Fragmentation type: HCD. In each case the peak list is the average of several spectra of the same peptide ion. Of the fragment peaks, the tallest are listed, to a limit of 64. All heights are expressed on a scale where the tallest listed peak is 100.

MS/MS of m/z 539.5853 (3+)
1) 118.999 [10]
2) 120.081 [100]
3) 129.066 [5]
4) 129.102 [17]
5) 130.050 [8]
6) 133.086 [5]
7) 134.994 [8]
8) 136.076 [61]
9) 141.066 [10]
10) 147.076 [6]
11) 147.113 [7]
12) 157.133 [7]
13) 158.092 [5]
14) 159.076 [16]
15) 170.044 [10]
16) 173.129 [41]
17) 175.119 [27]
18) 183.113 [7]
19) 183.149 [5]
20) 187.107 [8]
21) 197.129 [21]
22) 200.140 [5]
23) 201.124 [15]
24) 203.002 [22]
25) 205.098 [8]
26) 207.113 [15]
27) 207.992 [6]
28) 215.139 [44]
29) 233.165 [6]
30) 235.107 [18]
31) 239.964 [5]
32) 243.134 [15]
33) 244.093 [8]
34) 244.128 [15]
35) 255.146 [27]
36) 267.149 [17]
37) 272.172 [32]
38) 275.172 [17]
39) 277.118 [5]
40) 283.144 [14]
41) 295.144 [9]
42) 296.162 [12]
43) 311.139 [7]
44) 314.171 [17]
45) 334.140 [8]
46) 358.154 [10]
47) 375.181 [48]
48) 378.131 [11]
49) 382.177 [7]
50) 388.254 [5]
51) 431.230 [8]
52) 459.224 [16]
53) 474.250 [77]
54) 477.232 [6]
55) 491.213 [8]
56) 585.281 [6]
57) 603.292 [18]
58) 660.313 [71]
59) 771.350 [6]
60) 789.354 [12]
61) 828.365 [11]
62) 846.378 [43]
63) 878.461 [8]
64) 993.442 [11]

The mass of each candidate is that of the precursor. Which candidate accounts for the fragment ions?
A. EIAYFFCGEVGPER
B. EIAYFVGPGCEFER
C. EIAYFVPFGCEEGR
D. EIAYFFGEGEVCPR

Candidate D.

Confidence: 99%
Assignments: imm(F) = 120.08, imm(Y) = 136.08, y1-NH3 = 158.09, y1 = 175.12, int(FG) = 205.10, int(AY-CO) = 207.11, a2 = 215.14, int(AY) = 235.11, b2 = 243.13, int(GEG) = 244.09, y2-NH3 = 255.15, int(FF-CO) = 267.15, y2 = 272.17, int(YF-CO) = 283.14, int(FF) = 295.14, b3-H2O = 296.16, int(YF) = 311.14, b3 = 314.17, int(FGE) = 334.14, y3-NH3 = 358.15, y3 = 375.18, int(AYF) = 382.18, b4-H2O = 459.22, y4 = 474.25, b4 = 477.23, y5-H2O = 585.28, y5 = 603.29, y6 = 660.31, y7 = 789.35, y8 = 846.38, y9 = 993.44